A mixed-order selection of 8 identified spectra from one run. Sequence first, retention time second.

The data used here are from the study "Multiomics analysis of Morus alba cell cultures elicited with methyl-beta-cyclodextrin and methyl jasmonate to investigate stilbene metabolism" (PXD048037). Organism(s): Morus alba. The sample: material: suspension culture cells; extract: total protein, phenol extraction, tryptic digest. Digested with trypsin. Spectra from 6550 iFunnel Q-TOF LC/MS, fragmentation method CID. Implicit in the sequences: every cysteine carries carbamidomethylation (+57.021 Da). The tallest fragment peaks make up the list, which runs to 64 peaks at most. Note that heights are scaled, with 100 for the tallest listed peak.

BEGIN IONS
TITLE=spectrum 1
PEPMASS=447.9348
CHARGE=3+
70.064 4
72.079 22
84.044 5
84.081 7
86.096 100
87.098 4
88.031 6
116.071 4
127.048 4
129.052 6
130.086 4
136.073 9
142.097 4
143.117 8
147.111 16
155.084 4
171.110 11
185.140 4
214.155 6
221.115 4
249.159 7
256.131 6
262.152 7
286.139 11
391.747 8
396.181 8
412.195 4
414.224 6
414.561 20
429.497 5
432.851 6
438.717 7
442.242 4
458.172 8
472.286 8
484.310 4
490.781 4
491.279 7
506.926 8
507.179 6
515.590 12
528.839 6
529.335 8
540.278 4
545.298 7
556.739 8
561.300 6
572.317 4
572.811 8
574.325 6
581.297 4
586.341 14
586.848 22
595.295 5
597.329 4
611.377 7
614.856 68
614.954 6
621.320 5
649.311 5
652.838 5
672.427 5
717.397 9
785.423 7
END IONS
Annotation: 147.111 [y1 +K]; 561.300 [y5]; 717.397 [y6 +R]; 472.286 [y8^2+ +LL]; 528.839 [y9^2+ +I]; 586.341 [y10^2+ +D]; 614.856 [y11^2+ +G]; 171.110 [b2 +LG]; 286.139 [b3 +D]; 130.086 [y1-17]; 143.117 [a2]; 70.064 [P immonium]; 72.079 [V immonium]; 84.081 [K-17 immonium]; 86.096 [L/I immonium]; 87.098 [L/I immonium 13C]
Candidate sequences:
* LGDILLRPSMVK (prob. 0.99)
Recorded at 64.3 min

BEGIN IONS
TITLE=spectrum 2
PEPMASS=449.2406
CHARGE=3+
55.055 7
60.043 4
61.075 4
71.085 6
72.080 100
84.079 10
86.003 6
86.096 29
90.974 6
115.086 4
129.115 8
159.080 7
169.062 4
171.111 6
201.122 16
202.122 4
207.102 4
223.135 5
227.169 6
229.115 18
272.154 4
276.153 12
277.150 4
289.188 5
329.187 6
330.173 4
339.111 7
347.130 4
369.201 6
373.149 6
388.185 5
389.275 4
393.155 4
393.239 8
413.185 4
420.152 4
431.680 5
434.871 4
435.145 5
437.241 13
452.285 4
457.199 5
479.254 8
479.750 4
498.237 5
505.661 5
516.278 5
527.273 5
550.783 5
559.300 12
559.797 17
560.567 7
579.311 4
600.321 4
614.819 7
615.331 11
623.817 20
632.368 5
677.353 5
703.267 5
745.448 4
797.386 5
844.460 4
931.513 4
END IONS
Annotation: 276.153 [y2 +EK]; 632.368 [y5 +IKD]; 745.448 [y6 +I]; 931.513 [y7 +W]; 559.300 [y9^2+ +GE]; 623.817 [y10^2+ +E]; 229.115 [b2 +VE]; 615.331 [y5-17]; 550.783 [y9-17^2+]; 614.819 [y10-18^2+]; 527.273 [b9-17^2+]; 201.122 [a2]; 373.149 [int(GEW)]; 72.080 [V immonium]; 86.096 [L/I immonium]
Candidate sequences:
* VEGEWIIKDEK (prob. 0.95)
Recorded at 45.0 min

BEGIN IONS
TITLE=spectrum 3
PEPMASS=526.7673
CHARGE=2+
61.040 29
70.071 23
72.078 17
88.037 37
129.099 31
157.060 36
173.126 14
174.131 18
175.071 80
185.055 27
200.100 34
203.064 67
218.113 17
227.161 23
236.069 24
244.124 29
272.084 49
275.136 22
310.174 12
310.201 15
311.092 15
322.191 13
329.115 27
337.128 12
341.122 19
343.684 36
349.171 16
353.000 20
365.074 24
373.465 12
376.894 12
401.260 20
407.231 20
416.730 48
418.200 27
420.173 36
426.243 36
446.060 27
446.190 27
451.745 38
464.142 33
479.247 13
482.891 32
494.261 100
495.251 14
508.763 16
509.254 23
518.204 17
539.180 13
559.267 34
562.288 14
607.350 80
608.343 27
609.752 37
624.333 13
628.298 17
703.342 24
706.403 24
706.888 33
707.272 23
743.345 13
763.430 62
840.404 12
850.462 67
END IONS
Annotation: 310.174 [y2 +YK]; 407.231 [y3 +P]; 494.261 [y4 +S]; 607.350 [y5 +L]; 706.403 [y6 +V]; 763.430 [y7 +G]; 850.462 [y8 +S]; 203.064 [b2 +DS]; 446.190 [b5 +SGV]; 559.267 [b6 +L]; 743.345 [b8 +SP]; 416.730 [y8-18^2+]; 185.055 [b2-18]; 272.084 [b3-18]; 329.115 [b4-18]; 628.298 [b7-18]; 88.037 [a1]; 175.071 [a2]; 72.078 [V immonium]
Candidate sequences:
* DSSGVLSPYK (prob. 0.99)
Recorded at 34.4 min

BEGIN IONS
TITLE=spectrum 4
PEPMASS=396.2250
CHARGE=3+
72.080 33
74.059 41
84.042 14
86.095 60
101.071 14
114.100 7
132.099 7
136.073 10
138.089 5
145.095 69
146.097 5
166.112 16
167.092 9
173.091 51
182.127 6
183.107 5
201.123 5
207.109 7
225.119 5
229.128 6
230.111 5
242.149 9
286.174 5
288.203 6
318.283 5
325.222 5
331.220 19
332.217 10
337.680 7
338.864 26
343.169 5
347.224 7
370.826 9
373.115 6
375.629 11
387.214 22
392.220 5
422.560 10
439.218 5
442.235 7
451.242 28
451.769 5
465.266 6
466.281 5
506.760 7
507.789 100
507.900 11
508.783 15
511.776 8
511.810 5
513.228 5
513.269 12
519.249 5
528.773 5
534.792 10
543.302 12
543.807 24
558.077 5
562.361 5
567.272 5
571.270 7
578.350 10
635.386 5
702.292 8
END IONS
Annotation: 331.220 [y2 +RR]; 166.112 [y2^2+]; 337.680 [y5^2+ +LDD]; 387.214 [y6^2+ +V]; 451.242 [y7^2+ +Q]; 507.789 [y8^2+ +L]; 543.302 [y9^2+ +A]; 173.091 [b2 +TA]; 286.174 [b3 +L]; 442.235 [y7-18^2+]; 534.792 [y9-17^2+]; 74.059 [a1]; 145.095 [a2]; 242.149 [int(LQ)]; 72.080 [V immonium]; 86.095 [L/I immonium]; 101.071 [Q immonium]; 146.097 [a2 13C]
Candidate sequences:
* TALQVLDDRR (prob. 0.99)
Recorded at 38.3 min

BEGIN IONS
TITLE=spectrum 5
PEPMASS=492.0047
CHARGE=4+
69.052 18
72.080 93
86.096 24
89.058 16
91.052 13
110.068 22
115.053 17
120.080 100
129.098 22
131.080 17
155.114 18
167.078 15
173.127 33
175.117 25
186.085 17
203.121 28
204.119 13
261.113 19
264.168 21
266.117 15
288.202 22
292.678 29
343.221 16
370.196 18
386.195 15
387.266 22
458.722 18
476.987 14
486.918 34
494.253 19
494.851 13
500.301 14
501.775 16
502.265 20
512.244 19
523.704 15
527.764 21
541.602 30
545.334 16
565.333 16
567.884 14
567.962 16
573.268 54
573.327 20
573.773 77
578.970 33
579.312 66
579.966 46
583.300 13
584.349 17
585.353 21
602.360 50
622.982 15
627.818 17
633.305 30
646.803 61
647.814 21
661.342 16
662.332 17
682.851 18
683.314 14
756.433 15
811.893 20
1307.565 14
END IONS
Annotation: 175.117 [y1 +R]; 288.202 [y2 +L]; 387.266 [y3 +V]; 545.334 [y5 +GT]; 602.360 [y6 +G]; 583.300 [y11^2+]; 500.301 [b4]; 573.268 [b9^2+]; 646.803 [b10^2+ +F]; 264.168 [y5-18^2+]; 584.349 [y6-18]; 292.678 [y6-18^2+]; 120.080 [b2-17^2+]; 370.196 [b3-17]; 186.085 [int(AGG)]; 72.080 [V immonium]; 86.096 [L/I immonium]; 110.068 [H immonium]
Candidate sequences:
* RVMLYHQGCFAGGTVLR (prob. 0.99)
Recorded at 52.7 min

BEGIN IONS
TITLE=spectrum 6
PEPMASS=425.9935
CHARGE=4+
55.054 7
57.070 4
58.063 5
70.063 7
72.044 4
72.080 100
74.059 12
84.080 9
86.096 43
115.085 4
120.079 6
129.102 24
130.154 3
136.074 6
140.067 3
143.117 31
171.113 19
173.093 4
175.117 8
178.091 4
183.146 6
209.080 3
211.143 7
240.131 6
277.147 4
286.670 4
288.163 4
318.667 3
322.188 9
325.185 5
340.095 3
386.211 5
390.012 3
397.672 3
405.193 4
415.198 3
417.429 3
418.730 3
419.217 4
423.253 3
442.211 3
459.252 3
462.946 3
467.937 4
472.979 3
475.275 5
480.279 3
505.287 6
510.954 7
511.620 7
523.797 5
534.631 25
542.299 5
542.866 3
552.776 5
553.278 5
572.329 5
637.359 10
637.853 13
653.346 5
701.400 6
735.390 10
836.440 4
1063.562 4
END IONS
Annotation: 175.117 [y1 +R]; 322.188 [y2 +F]; 459.252 [y3 +H]; 572.329 [y4 +I]; 286.670 [y4^2+]; 735.390 [y5 +Y]; 836.440 [y6 +T]; 418.730 [y6^2+]; 475.275 [y7^2+ +L]; 1063.562 [y8 +N]; 637.359 [y10^2+ +PL]; 701.400 [y11^2+ +K]; 467.937 [y11^3+]; 510.954 [y12^3+ +E]; 534.631 [y13^3+ +A]; 171.113 [b2 +VA]; 143.117 [a2]; 211.143 [int(PL)]; 325.185 [int(PLN)]; 70.063 [P immonium]; 72.080 [V immonium]; 74.059 [T immonium]; 84.080 [K-17 immonium]; 86.096 [L/I immonium]; 120.079 [F immonium]; 136.074 [Y immonium]
Candidate sequences:
* VAEKPLNLTYIHFR (prob. 0.99)
Recorded at 64.7 min

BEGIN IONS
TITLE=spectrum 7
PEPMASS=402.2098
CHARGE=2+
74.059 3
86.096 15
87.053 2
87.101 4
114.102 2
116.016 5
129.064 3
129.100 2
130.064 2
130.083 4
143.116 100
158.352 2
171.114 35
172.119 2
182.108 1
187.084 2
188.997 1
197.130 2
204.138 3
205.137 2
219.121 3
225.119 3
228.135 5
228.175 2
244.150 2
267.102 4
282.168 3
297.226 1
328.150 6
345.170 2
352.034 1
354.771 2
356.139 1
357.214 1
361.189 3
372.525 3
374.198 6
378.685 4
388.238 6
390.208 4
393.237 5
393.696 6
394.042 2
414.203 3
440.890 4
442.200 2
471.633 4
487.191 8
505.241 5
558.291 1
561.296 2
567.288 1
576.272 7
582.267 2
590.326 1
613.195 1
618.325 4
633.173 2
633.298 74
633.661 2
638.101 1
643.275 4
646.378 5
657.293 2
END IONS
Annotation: 204.138 [y2 +GK]; 390.208 [y3 +W]; 505.241 [y4 +D]; 576.272 [y5 +A]; 633.298 [y6 +G]; 171.114 [b2 +GL]; 228.135 [b3 +G]; 414.203 [b5 +AD]; 657.293 [b7 +WG]; 582.267 [b6-18]; 143.116 [a2]; 393.696 [p-17^2+]; 86.096 [L/I immonium]; 172.119 [b2 13C]
Candidate sequences:
* GLGADWGK (prob. 0.90)
Recorded at 33.3 min

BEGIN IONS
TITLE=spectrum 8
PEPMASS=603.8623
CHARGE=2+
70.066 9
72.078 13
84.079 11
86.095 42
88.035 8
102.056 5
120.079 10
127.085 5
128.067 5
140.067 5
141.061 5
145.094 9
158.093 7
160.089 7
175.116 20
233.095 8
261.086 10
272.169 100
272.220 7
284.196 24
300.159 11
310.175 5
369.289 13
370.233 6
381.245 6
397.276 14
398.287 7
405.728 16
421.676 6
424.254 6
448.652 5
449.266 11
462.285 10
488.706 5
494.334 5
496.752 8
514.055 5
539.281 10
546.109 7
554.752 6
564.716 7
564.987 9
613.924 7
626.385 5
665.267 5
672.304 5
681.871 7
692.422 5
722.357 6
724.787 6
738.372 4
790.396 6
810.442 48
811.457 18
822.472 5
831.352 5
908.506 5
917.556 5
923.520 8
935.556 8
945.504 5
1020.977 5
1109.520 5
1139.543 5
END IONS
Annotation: 175.116 [y1 +R]; 272.169 [y2 +P]; 810.442 [y7]; 405.728 [y7^2+]; 923.520 [y8 +I]; 284.196 [b3 +LGL]; 397.276 [b4 +I]; 494.334 [b5 +P]; 935.556 [b9]; 158.093 [y1-17]; 917.556 [b9-18]; 381.245 [int(GLIP)]; 424.254 [int(PINV)]; 539.281 [int(PINVD)]; 70.066 [P immonium]; 72.078 [V immonium]; 86.095 [L/I immonium]
Candidate sequences:
* LGLIPINVDPR (prob. 0.98)
Recorded at 81.3 min